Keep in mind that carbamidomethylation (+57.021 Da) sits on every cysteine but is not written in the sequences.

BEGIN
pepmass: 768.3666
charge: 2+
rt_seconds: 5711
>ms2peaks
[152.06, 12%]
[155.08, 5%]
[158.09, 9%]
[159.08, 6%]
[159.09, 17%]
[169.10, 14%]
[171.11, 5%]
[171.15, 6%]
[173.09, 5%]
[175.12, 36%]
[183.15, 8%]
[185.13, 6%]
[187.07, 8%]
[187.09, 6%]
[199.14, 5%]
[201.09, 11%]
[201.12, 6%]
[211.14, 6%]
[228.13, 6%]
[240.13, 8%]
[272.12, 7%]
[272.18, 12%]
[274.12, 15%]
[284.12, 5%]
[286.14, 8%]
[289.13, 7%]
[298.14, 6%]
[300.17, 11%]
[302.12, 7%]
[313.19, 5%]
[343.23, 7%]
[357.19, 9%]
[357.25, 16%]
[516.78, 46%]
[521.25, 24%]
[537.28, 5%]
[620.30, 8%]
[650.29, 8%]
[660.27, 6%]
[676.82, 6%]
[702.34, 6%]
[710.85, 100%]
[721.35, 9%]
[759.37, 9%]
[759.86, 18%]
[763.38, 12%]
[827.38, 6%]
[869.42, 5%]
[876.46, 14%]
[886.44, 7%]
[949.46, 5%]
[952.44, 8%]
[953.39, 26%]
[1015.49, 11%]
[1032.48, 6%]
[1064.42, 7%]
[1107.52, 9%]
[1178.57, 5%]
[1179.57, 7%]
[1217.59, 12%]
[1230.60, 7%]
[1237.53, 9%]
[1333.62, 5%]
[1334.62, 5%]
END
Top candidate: DWSDRLLEAGSMR - almost certain
Error: -0.8 ppm
Explained intensity: 55%
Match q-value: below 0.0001
Protein match: Xylulose kinase (xylB, Q5LV47)
Residues: 184-196
Taxon: Ruegeria pomeroyi
Measured neutral mass: 1534.719 Da
Fragment annotation:
y1-NH3 158.09
Imm-W 159.09
internal EA-CO 173.09
y1 175.12
internal EA 201.09
a2 274.12
y2-NH3 289.13
b2 302.12
y9++ 516.78
y5 521.25
y6 650.29
b5 660.27
y12-NH3++ 702.34
y12++ 710.85
parent-H2O++ 759.37
parent-NH3++ 759.86
y7 763.38
b7-NH3 869.42
y8 876.46
b7 886.44
b8 1015.49
y11-NH3 1217.59
b11 1230.60

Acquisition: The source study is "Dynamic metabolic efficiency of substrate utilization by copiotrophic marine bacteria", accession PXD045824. The study's record names Alteromonas macleodii and Ruegeria pomeroyi DSS-3. Recorded for this sample: strain: DSS-3; material: cells; medium: glucose + acetate. Proteolysis: trypsin. The mass spectrometer used for acquisition was Orbitrap Fusion.